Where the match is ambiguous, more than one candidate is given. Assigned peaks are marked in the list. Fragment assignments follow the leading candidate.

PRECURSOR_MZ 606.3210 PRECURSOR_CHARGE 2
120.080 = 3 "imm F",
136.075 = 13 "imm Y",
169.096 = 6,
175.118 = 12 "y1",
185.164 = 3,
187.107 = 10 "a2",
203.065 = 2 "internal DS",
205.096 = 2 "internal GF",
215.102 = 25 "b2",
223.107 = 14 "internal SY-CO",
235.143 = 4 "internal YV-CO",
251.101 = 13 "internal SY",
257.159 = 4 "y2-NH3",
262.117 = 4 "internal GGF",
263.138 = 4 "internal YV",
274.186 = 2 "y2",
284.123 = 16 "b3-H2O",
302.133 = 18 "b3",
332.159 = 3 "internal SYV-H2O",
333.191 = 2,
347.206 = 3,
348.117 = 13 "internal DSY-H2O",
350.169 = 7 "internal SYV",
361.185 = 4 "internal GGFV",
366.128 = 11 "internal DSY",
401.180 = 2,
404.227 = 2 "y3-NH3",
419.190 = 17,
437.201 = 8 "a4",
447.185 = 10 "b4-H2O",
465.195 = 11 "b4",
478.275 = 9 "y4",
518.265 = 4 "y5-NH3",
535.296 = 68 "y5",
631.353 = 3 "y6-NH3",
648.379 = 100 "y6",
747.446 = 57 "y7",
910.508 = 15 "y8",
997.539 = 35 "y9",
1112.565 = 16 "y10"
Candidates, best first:
1) VDSYVIGGFVR (99%)
Calculated monoisotopic mass: 1210.6346 Da
Cleavages seen: 9 of 10
Protein match: Polynucleotide adenylyltransferase/metal dependent phosphohydrolase (Fjoh_4906, A5FA68)
Precursor neutral mass: 1210.627 Da
Residues whose order the peaks leave open: G8-F9

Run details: Derived from Flavobacterium johnsoniae UW101. Sample conditions: strain: UW101; material: soluble fraction; extract: SDS-PAGE gel bands, trypsin digest. Enzyme: trypsin. Measured on Orbitrap Fusion Lumos.